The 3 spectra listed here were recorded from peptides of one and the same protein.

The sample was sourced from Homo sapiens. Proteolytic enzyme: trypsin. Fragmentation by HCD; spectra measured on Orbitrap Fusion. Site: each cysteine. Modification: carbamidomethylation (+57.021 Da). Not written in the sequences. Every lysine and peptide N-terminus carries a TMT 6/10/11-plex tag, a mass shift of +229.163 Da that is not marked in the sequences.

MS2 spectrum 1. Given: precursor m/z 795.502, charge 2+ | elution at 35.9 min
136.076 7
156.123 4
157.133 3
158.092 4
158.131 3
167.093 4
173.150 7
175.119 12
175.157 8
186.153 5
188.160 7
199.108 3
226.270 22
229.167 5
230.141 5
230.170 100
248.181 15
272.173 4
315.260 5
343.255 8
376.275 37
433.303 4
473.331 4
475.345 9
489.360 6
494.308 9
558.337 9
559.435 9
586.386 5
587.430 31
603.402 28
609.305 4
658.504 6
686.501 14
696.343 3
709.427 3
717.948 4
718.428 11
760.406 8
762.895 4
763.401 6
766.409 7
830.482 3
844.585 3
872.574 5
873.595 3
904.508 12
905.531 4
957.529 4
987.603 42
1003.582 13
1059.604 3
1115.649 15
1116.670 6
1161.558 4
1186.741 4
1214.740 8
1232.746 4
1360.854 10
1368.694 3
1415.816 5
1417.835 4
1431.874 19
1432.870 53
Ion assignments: [(230.170, "tag ion"), (987.603, "b4"), (376.275, "y1"), (587.430, "b1"), (603.402, "y3"), (1115.649, "b5"), (686.501, "b2"), (1003.582, "y6"), (904.508, "y5"), (718.428, "y4"), (475.345, "y2"), (494.308, "b4^2"), (559.435, "a1"), (558.337, "b5^2"), (1214.740, "b6"), (658.504, "a2"), (872.574, "b3"), (586.386, "y3-17"), (1186.741, "a6"), (844.585, "a3")]
Candidate: KVWDQVK (prob. 0.99)

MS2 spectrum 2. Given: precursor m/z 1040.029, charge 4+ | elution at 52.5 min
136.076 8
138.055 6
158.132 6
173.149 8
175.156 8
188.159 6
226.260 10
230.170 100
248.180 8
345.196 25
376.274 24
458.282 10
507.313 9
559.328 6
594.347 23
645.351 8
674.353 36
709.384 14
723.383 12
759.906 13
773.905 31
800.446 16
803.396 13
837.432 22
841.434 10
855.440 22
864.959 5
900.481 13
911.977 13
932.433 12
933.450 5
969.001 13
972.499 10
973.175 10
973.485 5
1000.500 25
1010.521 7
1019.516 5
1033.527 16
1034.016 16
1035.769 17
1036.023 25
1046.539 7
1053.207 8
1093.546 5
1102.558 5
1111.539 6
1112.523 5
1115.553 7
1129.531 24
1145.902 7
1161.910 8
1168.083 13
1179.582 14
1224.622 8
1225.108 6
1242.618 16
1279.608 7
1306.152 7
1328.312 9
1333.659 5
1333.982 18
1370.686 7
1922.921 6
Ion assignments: [(230.170, "tag ion"), (674.353, "b4"), (773.905, "b9^2"), (345.196, "b1"), (1000.500, "y6"), (1036.023, "precursor-17^4 13C"), (376.274, "y1"), (1129.531, "y7"), (594.347, "y3"), (837.432, "y5"), (855.440, "b10^2"), (1035.769, "precursor-17^4"), (800.446, "y9^2"), (1033.527, "b13^2"), (1242.618, "y8"), (709.384, "b8^2"), (1179.582, "b15^2"), (900.481, "y11^2"), (803.396, "b5"), (969.001, "b12^2"), (1168.083, "y15^2"), (911.977, "b11^2"), (932.433, "b6"), (723.383, "y4"), (458.282, "b2"), (972.499, "b18^3"), (507.313, "y2"), (645.351, "b7^2"), (1224.622, "y16^2"), (1053.207, "b20^3"), (1161.910, "y22^3"), (136.076, "Imm-Y"), (1046.539, "y13^2"), (1306.152, "y17^2"), (1279.608, "b17^2"), (1370.686, "y18^2"), (559.328, "b3"), (1111.539, "y7-18"), (1102.558, "y14-17^2"), (1112.523, "y7-17"), (864.959, "y10^2")]
Candidate: DLTDEEKQEYLNEYEAEKIEYNESMK (prob. 0.99)

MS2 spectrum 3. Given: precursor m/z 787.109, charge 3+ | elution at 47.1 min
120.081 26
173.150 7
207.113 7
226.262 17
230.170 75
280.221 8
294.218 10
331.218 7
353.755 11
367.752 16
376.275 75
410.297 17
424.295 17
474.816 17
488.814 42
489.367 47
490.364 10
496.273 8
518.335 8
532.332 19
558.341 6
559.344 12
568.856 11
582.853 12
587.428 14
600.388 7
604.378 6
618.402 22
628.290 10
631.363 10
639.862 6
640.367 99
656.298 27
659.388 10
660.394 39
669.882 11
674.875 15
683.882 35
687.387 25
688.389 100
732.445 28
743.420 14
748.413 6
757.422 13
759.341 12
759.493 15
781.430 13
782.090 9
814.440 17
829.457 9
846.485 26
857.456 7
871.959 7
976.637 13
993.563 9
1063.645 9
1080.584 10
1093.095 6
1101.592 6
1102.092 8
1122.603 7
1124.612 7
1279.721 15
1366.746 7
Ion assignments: [(640.367, "b7^2"), (230.170, "tag ion"), (376.275, "y1"), (489.367, "y2"), (488.814, "b4^2"), (683.882, "b8^2"), (732.445, "y4"), (846.485, "y5"), (120.081, "Imm-F"), (618.402, "y3"), (532.332, "b5^2"), (814.440, "b10^2"), (424.295, "b3^2"), (367.752, "b2^2"), (1279.721, "b7"), (674.875, "b8-18^2"), (587.428, "b1"), (976.637, "b4"), (781.430, "precursor-17^3"), (757.422, "b9^2"), (582.853, "b6^2"), (1080.584, "y7"), (294.218, "b1^2"), (631.363, "b7-18^2"), (993.563, "y6"), (1063.645, "b5"), (829.457, "y5-17"), (1366.746, "b8"), (600.388, "y3-18"), (748.413, "b9-18^2")]
Candidate: KFLESTDSFNNELK (prob. 0.99)

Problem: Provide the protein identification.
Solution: SWI/SNF-related matrix-associated actin-dependent regulator of chromatin subfamily E member 1 (SMARCE1, Q969G3).

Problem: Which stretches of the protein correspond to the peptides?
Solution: KVWDQVK (79-85), DLTDEEKQEYLNEYEAEKIEYNESMK (106-131), KFLESTDSFNNELK (258-271).

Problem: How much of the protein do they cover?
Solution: The coverage comes to 47 of 411 residues, or 11%.